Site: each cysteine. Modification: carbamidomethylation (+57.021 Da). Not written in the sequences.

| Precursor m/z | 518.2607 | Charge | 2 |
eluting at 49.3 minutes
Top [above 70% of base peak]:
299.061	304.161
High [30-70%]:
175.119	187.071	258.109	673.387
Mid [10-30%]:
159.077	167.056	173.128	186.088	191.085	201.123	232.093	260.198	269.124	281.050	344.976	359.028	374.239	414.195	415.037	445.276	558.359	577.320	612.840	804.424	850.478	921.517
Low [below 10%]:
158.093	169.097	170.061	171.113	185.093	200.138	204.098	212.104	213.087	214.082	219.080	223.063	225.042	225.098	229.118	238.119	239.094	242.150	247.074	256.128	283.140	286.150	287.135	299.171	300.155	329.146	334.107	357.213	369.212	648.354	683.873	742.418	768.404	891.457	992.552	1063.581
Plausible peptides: {"SGSMDLANLK": "99%"}
Chemical formula: C42H74N12O16S
Theoretical neutral mass: 1034.5066 Da
Mass error: +0.2 ppm
Matched intensity: 19%
Cleavages seen: 7 of 9
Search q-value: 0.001
Observed mass: 1034.507 Da
Stretches of unproven order: S1-G2, L9-K10
Annotation:
204.098 → a3
214.082 → b3-18
232.093 → b3
260.198 → y2
357.213 → y3-17
374.239 → y3
445.276 → y4
558.359 → y5
673.387 → y6
804.424 → y7
891.457 → y8

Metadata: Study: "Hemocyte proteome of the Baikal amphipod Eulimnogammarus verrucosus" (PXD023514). Experimental condition: organism: Eulimnogammarus verrucosus; material: hemocytes. Proteins were proteolysed with trypsin. Which instrument? Q Exactive.